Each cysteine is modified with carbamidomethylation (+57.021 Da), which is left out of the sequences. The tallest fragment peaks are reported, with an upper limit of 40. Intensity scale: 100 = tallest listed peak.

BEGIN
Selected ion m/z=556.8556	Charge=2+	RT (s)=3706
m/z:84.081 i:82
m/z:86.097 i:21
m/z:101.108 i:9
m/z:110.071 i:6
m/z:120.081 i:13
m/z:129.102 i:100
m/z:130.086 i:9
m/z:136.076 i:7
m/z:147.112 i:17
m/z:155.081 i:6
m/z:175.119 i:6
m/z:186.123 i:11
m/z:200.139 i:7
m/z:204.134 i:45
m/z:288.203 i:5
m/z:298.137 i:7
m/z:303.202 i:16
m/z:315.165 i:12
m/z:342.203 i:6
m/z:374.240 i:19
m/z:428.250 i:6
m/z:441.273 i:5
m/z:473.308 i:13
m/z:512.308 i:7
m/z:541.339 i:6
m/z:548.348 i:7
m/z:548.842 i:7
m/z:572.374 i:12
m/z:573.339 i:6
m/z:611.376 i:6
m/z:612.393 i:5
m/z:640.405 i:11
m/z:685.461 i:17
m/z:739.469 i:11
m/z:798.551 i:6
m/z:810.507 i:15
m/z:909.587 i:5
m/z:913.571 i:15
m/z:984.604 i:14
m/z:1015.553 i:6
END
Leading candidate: KADILVVAVGK, probability 99%
Modified residues: none
Chemical formula: C51H93N13O14
Precursor mass error: +0.1 ppm
Explained intensity: 85%
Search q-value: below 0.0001
Source protein: Bifunctional protein FolD (folD, A0ABN3ZBN6)
Precursor neutral mass: 1111.697 Da
Interpreted peaks: 84.081 = K-NH3 immonium, 86.097 = L/I immonium, 101.108 = a1, 129.102 = y1-H2O, 130.086 = y1-NH3, 147.112 = y1, 186.123 = y2-H2O, 200.139 = b2, 204.134 = y2, 298.137 = b3-NH3, 303.202 = y3, 315.165 = b3, 342.203 = int. DIL, 374.240 = y4, 428.250 = b4, 441.273 = int. DILV, 473.308 = y5, 541.339 = b5, 548.348 = parent-NH3 2+, 572.374 = y6, 640.405 = b6, 685.461 = y7, 739.469 = b7, 798.551 = y8, 810.507 = b8, 913.571 = y9, 984.604 = y10

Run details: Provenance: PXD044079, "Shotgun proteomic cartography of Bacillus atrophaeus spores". organism=Bacillus atrophaeus ATCC 9372. The sample: strain: ATCC 9372; material: spores; extract: SDS-PAGE single band, trypsin digest. Digested with trypsin. MS instrument: Q Exactive HF.